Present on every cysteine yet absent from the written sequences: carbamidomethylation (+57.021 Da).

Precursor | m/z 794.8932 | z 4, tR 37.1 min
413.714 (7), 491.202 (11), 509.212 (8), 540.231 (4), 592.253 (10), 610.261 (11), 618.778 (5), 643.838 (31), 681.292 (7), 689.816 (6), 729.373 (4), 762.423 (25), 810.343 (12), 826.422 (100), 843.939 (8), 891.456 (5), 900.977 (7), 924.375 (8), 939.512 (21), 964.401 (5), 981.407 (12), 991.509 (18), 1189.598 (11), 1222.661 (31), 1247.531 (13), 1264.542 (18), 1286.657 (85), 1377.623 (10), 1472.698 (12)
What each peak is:
729.373,y6
826.422,y7 +P
413.714,y7 2+
939.512,y8 +L
1189.598,y10 +SY
1286.657,y11 +P
643.838,y11 2+
1472.698,y13 +DA
843.939,y15 2+ +TL
509.212,b5
610.261,b6 +T
681.292,b7 +A
810.343,b8 +E
924.375,b9 +N
981.407,b10 +G
491.202,b10 2+
1264.542,b12 +PW
1377.623,b13 +I
762.423,y7-CH4SO
1222.661,y11-CH4SO
891.456,y16-H2O 2+
592.253,b6-H2O
1247.531,b12-NH3
Hits: {"GHENATAENGPWIITLDAPSYLPVM[Oxidation]QHAK": 0.99}
Molecular formula: C141H214N38O44S | Calculated mass: 3175.5397 Da | Mass error: +1.3 ppm | Intensity explained: 91% | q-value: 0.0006 | Measured neutral mass: 3175.544 Da | Residues whose order the peaks leave open: G1-A5, P11-W12, T15-L16, D17-A18, S20-Y21, V24-K29

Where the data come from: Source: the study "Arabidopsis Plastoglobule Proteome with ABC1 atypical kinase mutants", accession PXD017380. The origin of the sample is Arabidopsis thaliana. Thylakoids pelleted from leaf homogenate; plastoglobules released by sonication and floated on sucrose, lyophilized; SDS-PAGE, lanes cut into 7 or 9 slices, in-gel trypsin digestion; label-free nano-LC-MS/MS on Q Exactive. Sample conditions: strain: Col-0; time: 2.5 weeks growth; medium: soil, 16 hour photoperiod. The protease used was trypsin. MS used: Q Exactive.